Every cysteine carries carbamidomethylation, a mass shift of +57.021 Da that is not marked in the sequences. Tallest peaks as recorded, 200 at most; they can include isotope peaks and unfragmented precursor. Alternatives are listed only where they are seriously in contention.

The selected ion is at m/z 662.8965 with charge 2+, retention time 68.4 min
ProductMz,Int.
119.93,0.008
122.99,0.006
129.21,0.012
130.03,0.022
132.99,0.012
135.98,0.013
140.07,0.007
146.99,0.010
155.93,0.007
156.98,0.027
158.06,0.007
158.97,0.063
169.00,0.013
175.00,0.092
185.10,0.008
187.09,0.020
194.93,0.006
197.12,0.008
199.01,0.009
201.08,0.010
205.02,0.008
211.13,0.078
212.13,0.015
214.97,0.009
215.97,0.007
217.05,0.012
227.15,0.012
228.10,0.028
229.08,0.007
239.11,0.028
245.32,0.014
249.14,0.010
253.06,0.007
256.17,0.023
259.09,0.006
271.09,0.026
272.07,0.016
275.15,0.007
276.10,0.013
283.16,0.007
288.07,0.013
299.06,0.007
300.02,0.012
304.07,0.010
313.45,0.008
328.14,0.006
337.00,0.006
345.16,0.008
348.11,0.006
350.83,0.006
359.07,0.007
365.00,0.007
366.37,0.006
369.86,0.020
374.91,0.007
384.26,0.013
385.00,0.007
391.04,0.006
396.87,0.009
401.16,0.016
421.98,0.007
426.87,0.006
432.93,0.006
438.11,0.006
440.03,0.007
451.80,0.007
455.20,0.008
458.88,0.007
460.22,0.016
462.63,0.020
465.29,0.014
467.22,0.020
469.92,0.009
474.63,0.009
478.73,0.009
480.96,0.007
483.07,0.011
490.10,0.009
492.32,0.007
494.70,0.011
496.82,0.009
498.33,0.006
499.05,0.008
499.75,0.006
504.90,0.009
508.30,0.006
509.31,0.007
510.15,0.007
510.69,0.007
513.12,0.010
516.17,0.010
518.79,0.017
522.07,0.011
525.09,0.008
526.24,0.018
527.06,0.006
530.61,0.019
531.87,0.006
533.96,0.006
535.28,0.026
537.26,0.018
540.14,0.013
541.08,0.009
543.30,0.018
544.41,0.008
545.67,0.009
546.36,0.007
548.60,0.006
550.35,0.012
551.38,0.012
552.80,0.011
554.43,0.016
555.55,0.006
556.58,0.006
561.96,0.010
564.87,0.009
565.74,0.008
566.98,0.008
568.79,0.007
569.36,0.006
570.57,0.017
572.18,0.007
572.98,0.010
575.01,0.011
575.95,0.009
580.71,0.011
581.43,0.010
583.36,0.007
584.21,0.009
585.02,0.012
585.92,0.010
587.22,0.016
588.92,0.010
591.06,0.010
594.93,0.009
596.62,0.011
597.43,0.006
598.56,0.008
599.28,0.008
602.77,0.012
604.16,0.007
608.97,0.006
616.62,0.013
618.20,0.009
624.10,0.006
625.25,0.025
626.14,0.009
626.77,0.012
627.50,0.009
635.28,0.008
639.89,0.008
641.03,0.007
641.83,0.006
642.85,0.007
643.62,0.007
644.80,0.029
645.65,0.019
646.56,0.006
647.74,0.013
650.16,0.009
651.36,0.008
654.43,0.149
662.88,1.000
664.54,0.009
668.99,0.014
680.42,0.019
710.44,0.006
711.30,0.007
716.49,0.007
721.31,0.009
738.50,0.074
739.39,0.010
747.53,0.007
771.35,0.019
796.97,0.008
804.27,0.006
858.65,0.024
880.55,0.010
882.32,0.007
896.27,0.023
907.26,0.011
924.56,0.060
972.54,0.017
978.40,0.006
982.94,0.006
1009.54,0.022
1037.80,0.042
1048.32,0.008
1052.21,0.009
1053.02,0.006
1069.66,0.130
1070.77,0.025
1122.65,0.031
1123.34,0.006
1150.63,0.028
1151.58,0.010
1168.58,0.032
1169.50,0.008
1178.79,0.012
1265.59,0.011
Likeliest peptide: RVPNSALWLLR
Assignment confidence: near certain
Mods: none | Molecular formula: C61H101N19O14 | Matched intensity: 24% | Backbone bonds with an ion: 10 of 10 | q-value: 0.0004 | Residues the ladder does not order: none
Fragment matches: 1069.66 y(9) | 175.00 y(1) | 738.50 b(7) | 158.97 imm. W | 924.56 b(8) | 1037.80 b(9) | 1168.58 y(10) | 228.10 a(2) | 239.11 b(2)-NH3 | 1150.63 b(10) | 535.28 y(9)²⁺ | 625.25 b(6) | 1070.77 y(9) 13C | 858.65 y(7) | 256.17 b(2) | 467.22 b(4) | 771.35 y(6) | 537.26 b(5)-NH3 | 972.54 y(8) | 554.43 b(5) | 401.16 y(3) | 587.22 y(4) | 384.26 y(3)-NH3 | 288.07 y(2) | 129.21 a(1) | 585.02 y(10)²⁺ | 739.39 b(7) 13C | 1151.58 b(10) 13C | 626.14 b(6) 13C | 1169.50 y(10) 13C | 555.55 b(5) 13C

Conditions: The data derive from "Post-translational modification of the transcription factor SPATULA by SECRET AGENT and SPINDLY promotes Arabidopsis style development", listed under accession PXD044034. The origin of the sample is Arabidopsis thaliana. The sample: material: inflorescence. Cleavage enzyme: trypsin. Peptides were fragmented with HCD and the spectra were recorded on Orbitrap Fusion. Expect fragment mass errors of up to 0.5 m/z.